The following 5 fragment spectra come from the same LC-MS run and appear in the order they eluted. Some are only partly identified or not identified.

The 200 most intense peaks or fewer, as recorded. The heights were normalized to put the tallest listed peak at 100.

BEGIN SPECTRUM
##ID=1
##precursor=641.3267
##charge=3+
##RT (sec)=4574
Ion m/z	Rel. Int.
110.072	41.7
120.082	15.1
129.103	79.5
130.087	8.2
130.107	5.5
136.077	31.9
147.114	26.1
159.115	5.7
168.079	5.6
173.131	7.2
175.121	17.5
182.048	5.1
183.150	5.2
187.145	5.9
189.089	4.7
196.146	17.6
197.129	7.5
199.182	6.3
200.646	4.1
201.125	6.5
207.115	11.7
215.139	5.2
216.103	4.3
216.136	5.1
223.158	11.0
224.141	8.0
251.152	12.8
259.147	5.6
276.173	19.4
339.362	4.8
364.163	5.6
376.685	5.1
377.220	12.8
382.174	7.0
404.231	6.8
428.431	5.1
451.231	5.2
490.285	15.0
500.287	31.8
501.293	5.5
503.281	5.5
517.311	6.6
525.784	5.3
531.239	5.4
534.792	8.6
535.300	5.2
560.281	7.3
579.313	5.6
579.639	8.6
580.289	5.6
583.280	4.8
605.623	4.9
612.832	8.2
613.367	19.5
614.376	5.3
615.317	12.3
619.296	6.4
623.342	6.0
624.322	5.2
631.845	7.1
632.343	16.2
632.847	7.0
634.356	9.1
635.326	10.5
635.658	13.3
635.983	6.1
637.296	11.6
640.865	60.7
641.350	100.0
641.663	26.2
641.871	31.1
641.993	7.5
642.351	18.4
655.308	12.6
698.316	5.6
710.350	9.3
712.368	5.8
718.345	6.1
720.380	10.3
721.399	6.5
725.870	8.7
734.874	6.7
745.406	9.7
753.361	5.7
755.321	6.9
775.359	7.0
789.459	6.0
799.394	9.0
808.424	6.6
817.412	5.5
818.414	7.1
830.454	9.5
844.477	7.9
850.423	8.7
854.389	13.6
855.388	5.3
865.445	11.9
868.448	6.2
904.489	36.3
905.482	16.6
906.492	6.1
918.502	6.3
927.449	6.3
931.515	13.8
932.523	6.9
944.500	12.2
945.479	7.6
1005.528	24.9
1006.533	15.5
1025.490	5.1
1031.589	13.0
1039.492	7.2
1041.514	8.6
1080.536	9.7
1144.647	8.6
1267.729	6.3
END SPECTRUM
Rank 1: QLT[Dehydrated]EEDGVHSVIEENIK, 0.50; else QLTEED[Dehydrated]GVHSVIEENIK, 0.10
Peak assignments, assuming the first:
| m/z | ion |
|---|---|
| 110.072 | imm(H) |
| 129.103 | y1-H2O |
| 130.087 | y1-NH3 |
| 130.107 | y1-H2O isotope |
| 147.114 | y1 |
| 224.141 | b2-H2O |
| 503.281 | y4 |
| 525.784 | y9-H2O 2+ |
| 531.239 | b10-NH3 2+ |
| 534.792 | y9 2+ |
| 583.280 | b5 |
| 612.832 | y11 2+ |
| 635.326 | prec-H2O 3+ |
| 635.658 | prec-H2O 3+ isotope |
| 637.296 | b12-NH3 2+ |
| 698.316 | b6 |
| 710.350 | b13 2+ |
| 725.870 | y13-H2O 2+ |
| 734.874 | y13 2+ |
| 745.406 | y6 |
| 755.321 | b7 |
| 799.394 | y14 2+ |
| 844.477 | y7 |
| 854.389 | b8 |
| 855.388 | b8 isotope |
| 931.515 | y8 |
| 932.523 | y8 isotope |

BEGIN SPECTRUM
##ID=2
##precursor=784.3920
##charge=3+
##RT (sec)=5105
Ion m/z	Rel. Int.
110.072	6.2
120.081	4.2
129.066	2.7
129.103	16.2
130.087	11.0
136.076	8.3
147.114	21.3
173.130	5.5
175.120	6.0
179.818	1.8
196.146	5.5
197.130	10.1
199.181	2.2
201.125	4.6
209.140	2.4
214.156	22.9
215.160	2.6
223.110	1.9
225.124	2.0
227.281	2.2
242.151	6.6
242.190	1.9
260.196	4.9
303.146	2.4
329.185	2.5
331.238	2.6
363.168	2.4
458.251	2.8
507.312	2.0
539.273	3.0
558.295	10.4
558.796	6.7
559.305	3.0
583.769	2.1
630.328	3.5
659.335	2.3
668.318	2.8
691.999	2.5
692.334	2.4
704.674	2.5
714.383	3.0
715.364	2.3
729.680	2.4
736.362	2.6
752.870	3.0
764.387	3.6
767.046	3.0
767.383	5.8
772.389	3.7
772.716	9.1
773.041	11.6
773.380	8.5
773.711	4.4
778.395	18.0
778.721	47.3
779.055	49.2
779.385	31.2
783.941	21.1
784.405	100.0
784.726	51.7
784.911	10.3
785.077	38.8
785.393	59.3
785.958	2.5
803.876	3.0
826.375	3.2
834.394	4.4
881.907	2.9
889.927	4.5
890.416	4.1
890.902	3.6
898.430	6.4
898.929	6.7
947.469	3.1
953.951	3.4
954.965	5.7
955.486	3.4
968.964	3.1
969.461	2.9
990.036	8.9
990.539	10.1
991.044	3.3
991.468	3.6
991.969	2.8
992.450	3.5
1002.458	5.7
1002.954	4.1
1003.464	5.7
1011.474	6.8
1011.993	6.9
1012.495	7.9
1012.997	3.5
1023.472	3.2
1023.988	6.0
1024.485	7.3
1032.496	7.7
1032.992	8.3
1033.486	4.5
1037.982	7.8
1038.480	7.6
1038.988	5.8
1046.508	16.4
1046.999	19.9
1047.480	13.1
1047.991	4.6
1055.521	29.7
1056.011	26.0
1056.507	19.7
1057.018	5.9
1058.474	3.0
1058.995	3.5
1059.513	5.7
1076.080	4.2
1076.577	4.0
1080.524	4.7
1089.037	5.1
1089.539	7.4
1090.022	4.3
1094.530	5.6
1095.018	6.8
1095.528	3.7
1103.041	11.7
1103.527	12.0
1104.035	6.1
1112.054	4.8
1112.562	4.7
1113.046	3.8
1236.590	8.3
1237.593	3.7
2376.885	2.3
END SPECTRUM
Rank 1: QISNLQQSISDAEQRGENALK plus a sodium ion in place of a proton (+21.982 Da), site not determined, 0.90
Protein match: Keratin, type II cytoskeletal 1 (KRT1, P04264); Position in protein: 418-438
Peak assignments:
| m/z | ion |
|---|---|
| 129.103 | y1-H2O |
| 130.087 | y1-NH3 |
| 147.114 | y1 |
| 173.130 | internal IS-CO |
| 201.125 | internal IS |
| 214.156 | a2 |
| 215.160 | a2 isotope |
| 225.124 | b2-NH3 |
| 242.151 | b2 |
| 242.190 | y2-H2O |
| 260.196 | y2 |
| 329.185 | b3 |
| 331.238 | y3 |
| 458.251 | y8 2+ |
| 539.273 | b5-NH3 |
| 558.295 | y10 2+ |
| 558.796 | y10 2+ isotope |
| 778.395 | prec-H2O 3+ |
| 778.721 | prec-NH3 3+ |
| 779.055 | prec-NH3 3+ isotope |
| 779.385 | prec-NH3 3+ 2nd isotope |
| 834.394 | y15 2+ |
| 889.927 | y16-NH3 2+ |
| 898.430 | y16 2+ |
| 898.929 | y16 2+ isotope |
| 953.951 | b17 2+ |
| 954.965 | y17 2+ |
| 1002.458 | b18-NH3 2+ |
| 1002.954 | b18-NH3 2+ isotope |
| 1003.464 | y18-NH3 2+ |
| 1011.993 | y18 2+ |
| 1012.495 | y18 2+ isotope |
| 1012.997 | y18 2+ 2nd isotope |
| 1037.982 | b19-NH3 2+ |
| 1038.480 | b19-NH3 2+ isotope |
| 1038.988 | b19-NH3 2+ 2nd isotope |
| 1046.508 | b19 2+ |
| 1055.521 | y19 2+ |
| 1094.530 | b20-NH3 2+ |
| 1103.041 | b20 2+ |
| 1103.527 | y20-NH3 2+ |
| 1104.035 | y20-NH3 2+ isotope |
| 1112.054 | y20 2+ |
| 1112.562 | y20 2+ isotope |
| 1236.590 | b11 |
| 1237.593 | b11 isotope |

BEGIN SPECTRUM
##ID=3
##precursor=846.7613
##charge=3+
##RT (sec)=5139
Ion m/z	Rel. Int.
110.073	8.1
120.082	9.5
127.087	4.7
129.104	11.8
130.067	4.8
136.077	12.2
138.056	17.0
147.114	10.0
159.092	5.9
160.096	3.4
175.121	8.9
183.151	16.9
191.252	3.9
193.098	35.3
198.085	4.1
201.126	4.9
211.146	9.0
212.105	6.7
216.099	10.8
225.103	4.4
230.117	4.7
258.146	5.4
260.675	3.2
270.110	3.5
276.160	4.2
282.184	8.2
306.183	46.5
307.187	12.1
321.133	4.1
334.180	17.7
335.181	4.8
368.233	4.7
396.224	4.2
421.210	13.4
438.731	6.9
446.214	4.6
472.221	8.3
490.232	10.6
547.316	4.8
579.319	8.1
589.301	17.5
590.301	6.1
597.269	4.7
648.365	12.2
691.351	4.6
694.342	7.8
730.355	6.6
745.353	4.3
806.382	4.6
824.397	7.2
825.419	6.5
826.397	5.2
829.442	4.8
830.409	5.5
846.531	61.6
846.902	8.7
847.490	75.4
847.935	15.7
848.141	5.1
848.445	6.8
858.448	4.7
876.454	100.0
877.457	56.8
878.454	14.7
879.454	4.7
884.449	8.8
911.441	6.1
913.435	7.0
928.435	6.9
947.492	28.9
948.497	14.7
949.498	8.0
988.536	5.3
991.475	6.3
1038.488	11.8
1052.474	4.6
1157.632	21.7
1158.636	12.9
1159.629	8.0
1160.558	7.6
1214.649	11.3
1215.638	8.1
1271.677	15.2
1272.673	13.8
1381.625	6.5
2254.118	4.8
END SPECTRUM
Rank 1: [Carbamidomethyl]-YLSSVSSQETQGGPLAPMTGTIEK, 0.70
Peak assignments:
| m/z | ion |
|---|---|
| 129.104 | y1-H2O |
| 130.067 | y2-NH3 2+ |
| 136.077 | imm(Y) |
| 147.114 | y1 |
| 183.151 | internal PL-CO |
| 193.098 | a1 |
| 201.126 | internal LS |
| 211.146 | internal PL |
| 212.105 | internal GGP |
| 216.099 | internal SQ |
| 230.117 | internal TQ |
| 258.146 | y2-H2O |
| 276.160 | y2 |
| 282.184 | internal PLA |
| 306.183 | a2 |
| 307.187 | a2 isotope |
| 334.180 | b2 |
| 335.181 | b2 isotope |
| 421.210 | b3 |
| 438.731 | y8 2+ |
| 490.232 | b4-H2O |
| 547.316 | y5 |
| 579.319 | y11 2+ |
| 589.301 | b5-H2O |
| 590.301 | b5-H2O isotope |
| 648.365 | y6 |
| 694.342 | b6 |
| 858.448 | y8-H2O |
| 876.454 | y8 |
| 877.457 | y8 isotope |
| 878.454 | y8 2nd isotope |
| 879.454 | y8 3rd isotope |
| 947.492 | y9 |
| 948.497 | y9 isotope |
| 949.498 | y9 2nd isotope |
| 1038.488 | b9 |
| 1157.632 | y11 |
| 1158.636 | y11 isotope |
| 1214.649 | y12 |
| 1271.677 | y13 |
| 1272.673 | y13 isotope |
| 1381.625 | b13 |

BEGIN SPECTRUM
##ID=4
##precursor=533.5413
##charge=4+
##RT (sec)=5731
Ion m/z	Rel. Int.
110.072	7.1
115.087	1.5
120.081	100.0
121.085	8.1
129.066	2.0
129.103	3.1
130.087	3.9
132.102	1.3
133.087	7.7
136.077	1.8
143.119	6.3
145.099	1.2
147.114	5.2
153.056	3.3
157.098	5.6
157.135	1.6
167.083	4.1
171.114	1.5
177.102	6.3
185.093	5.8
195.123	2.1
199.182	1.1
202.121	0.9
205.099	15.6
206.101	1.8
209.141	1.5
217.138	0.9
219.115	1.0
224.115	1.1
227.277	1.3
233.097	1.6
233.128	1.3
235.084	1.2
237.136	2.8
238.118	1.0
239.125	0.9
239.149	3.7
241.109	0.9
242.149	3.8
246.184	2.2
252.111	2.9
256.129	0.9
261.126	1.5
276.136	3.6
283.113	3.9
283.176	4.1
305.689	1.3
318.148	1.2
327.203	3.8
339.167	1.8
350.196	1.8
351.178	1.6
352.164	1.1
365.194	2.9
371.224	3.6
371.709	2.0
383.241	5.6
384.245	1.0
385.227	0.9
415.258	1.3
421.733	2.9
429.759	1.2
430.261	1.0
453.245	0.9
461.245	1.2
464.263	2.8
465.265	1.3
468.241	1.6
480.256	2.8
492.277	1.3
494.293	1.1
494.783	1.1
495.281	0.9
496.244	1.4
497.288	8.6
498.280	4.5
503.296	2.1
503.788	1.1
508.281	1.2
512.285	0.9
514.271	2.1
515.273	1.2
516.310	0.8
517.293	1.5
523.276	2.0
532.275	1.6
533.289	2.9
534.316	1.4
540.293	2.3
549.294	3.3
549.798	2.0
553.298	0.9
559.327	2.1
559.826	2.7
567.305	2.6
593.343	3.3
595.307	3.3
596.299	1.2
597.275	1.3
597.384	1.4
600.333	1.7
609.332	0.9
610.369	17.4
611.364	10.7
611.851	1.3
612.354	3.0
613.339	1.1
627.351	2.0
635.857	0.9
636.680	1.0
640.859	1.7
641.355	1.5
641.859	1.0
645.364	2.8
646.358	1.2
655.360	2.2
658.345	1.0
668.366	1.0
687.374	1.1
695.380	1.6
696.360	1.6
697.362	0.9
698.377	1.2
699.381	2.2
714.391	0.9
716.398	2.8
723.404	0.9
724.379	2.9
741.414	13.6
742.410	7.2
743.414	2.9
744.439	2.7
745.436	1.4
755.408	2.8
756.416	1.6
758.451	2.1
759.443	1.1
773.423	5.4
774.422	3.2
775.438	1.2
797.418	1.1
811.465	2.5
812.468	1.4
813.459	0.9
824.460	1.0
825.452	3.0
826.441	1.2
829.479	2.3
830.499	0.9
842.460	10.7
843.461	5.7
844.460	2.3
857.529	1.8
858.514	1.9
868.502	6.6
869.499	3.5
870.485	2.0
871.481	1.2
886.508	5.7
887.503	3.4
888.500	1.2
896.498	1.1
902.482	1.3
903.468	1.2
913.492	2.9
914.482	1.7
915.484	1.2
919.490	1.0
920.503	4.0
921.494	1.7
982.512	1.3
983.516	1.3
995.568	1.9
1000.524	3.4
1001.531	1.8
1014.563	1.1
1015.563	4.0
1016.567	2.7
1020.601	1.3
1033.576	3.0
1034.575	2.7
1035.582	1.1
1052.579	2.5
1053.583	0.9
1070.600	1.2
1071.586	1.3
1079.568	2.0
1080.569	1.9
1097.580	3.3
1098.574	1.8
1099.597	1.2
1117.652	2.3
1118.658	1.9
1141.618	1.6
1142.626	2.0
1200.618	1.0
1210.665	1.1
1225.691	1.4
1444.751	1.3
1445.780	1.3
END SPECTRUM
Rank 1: HPPRPRTTGPRPRQDPHK via the M+1 peak, 0.45; else HPPRPRTTGPRPRQ[Deamidated]DPHK, 0.40
Protein match: Centromere protein T (CENPT, Q96BT3); Position in protein: 440-457
Peak assignments, assuming the first:
| m/z | ion |
|---|---|
| 110.072 | imm(H) |
| 129.103 | y1-H2O |
| 130.087 | y1-NH3 |
| 147.114 | y1 |
| 371.224 | b6 2+ |
| 421.733 | b7 2+ |
| 496.244 | y4 |
| 508.281 | y8-H2O 2+ |
| 517.293 | y8 2+ |
| 533.289 | prec 4+ |
| 540.293 | b10-H2O 2+ |
| 549.294 | b10 2+ |
| 549.798 | b10 2+ isotope |
| 567.305 | b5-H2O |
| 600.333 | y15 3+ |
| 627.351 | b11 2+ |
| 695.380 | y12 2+ |
| 723.404 | b6-H2O |
| 741.414 | b6 |
| 773.423 | y13 2+ |
| 824.460 | b7-H2O |
| 825.452 | b7-NH3 |
| 842.460 | b7 |
| 843.461 | b7 isotope |
| 844.460 | b7 2nd isotope |
| 982.512 | b9-H2O |
| 983.516 | b9-NH3 |
| 1000.524 | b9 |
| 1001.531 | b9 isotope |
| 1015.563 | y8-H2O |
| 1016.567 | y8-H2O isotope |
| 1033.576 | y8 |
| 1034.575 | y8 isotope |
| 1035.582 | y8 2nd isotope |
| 1079.568 | b10-H2O |
| 1080.569 | b10-H2O isotope |
| 1097.580 | b10 |
| 1098.574 | b10 isotope |

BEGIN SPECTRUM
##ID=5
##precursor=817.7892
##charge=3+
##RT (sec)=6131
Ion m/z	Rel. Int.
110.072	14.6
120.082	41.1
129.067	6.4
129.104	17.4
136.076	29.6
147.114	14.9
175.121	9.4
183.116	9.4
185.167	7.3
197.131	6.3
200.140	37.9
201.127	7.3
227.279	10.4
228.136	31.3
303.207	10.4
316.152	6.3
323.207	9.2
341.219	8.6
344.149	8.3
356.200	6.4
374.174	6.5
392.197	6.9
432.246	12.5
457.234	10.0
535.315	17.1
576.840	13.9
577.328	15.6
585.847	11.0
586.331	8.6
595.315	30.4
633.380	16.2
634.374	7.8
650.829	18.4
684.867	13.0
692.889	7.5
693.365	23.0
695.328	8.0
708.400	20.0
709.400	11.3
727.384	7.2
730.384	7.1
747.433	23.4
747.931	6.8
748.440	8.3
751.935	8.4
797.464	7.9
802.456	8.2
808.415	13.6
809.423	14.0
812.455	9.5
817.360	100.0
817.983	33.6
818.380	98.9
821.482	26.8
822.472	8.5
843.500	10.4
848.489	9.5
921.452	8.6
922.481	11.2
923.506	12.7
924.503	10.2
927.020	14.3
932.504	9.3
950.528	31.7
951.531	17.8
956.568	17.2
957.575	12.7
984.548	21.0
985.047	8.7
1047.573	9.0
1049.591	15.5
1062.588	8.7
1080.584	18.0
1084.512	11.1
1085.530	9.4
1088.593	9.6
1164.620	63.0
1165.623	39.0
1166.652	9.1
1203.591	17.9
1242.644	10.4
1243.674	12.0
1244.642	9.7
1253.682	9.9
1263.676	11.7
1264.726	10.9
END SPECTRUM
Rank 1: QVLPAHTLLNTVDVELIYEGVK, 0.99
Chemical formula: C112H183N27O34; Precursor error: +1.5 ppm; Intensity explained: 47%; Bonds covered: 13 of 21; Protein match: Acetyl-CoA carboxylase 1 (ACACA, Q13085); Position in protein: 659-680; Cleavage: one end was not made by the enzyme
Peak assignments:
| m/z | ion |
|---|---|
| 110.072 | imm(H) |
| 129.104 | y1-H2O |
| 136.076 | imm(Y) |
| 147.114 | y1 |
| 183.116 | internal TV-H2O |
| 200.140 | a2 |
| 201.127 | internal TV |
| 228.136 | b2 |
| 303.207 | y3 |
| 316.152 | internal TVD |
| 323.207 | b3-H2O |
| 341.219 | b3 |
| 344.149 | internal DVE |
| 432.246 | y4 |
| 457.234 | internal DVEL |
| 535.315 | b10-H2O 2+ |
| 585.847 | b11-H2O 2+ |
| 586.331 | b11-NH3 2+ |
| 595.315 | y5 |
| 633.380 | internal PAHTLL |
| 692.889 | b13-H2O 2+ |
| 693.365 | b13-NH3 2+ |
| 708.400 | y6 |
| 709.400 | y6 isotope |
| 730.384 | b7-NH3 |
| 747.433 | b7 |
| 748.440 | b7 isotope |
| 821.482 | y7 |
| 932.504 | y8-H2O |
| 950.528 | y8 |
| 951.531 | y8 isotope |
| 956.568 | b9-NH3 |
| 957.575 | b9-NH3 isotope |
| 1047.573 | y19-NH3 2+ |
| 1049.591 | y9 |
| 1164.620 | y10 |
| 1165.623 | y10 isotope |
| 1263.676 | y11 |

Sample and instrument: The material is from Homo sapiens. Protein cleavage by trypsin. Acquisition details: instrument Q Exactive, fragmentation HCD.